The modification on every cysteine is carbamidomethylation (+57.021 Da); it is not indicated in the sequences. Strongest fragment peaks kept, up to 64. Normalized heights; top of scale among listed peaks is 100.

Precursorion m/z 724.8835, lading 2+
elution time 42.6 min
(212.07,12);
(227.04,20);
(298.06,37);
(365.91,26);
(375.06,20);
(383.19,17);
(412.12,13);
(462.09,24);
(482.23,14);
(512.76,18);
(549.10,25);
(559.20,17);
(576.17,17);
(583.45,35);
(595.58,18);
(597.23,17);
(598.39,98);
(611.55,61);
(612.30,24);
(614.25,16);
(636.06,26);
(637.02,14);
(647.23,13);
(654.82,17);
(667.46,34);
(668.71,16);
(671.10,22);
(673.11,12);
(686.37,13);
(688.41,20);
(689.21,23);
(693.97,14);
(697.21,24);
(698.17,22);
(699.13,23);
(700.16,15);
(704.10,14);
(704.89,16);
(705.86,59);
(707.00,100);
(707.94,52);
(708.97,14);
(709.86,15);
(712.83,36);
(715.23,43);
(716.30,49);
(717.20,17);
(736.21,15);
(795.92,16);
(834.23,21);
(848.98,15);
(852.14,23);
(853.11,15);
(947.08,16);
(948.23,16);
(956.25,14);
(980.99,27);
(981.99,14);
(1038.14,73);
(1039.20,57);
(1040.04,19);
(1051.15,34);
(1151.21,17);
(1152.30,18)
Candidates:
#1 ILAIGEESSSSSLR	secure, 99%
Calculated mass: 1447.7518 Da | Precursor mass error: +0.4 ppm | Explained intensity: 27% | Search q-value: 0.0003
Fragment annotation: b2 (227.04), b3 (298.06), y3 (375.06), y4 (462.09), y5 (549.10), y11^2 (576.17), b6 (597.23), y12^2 (611.55), y6 (636.06), y6 isotope (637.02), y8 (852.14), y8 isotope (853.11), y10 (1038.14), y10 isotope (1039.20), y11 (1151.21)

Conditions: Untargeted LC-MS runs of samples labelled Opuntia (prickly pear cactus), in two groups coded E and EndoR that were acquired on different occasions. The protease used was trypsin. Which fragmentation method? CID. Low-resolution MS/MS; allow 0.5 m/z on fragment masses.